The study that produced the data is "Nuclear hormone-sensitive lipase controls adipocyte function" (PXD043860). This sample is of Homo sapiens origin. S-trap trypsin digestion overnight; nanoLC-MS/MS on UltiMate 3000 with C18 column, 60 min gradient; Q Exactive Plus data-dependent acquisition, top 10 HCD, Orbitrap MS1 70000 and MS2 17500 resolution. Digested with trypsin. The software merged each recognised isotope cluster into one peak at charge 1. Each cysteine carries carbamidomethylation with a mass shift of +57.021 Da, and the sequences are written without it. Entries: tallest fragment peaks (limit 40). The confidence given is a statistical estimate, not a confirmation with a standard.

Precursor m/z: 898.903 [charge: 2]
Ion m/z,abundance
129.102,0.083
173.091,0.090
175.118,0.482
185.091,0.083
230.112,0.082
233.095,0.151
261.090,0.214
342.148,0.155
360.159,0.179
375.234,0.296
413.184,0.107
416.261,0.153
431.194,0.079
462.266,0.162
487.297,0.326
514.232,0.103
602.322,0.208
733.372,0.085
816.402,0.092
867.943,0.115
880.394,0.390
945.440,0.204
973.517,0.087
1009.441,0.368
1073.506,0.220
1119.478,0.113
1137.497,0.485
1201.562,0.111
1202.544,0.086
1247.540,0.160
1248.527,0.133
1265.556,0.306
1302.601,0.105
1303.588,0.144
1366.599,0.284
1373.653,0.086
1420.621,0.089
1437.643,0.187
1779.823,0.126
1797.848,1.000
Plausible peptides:
* EMVATQQEM(+15.99)MDAQLR | 80%
* EMVATQQEMM(+15.99)DAQLR | 15%
Observed mass: 1795.791 Da
Peak labels (best match):
mz,ion
175.118,y1
416.261,y3
487.297,y4
602.322,y5
880.394,y7
1009.441,y8
1137.497,y9
1265.556,y10
1366.599,y11
1437.643,y12
261.090,b2
360.159,b3
431.194,b4
816.402,y7-CH4SO
945.440,y8-CH4SO
1073.506,y9-CH4SO
1119.478,y9-H2O
1201.562,y10-CH4SO
1247.540,y10-H2O
1248.527,y10-NH3
1302.601,y11-CH4SO
1420.621,y12-NH3
342.148,b3-H2O
413.184,b4-H2O
514.232,b5-H2O
233.095,a2
173.091,AT internal
230.112,TQ internal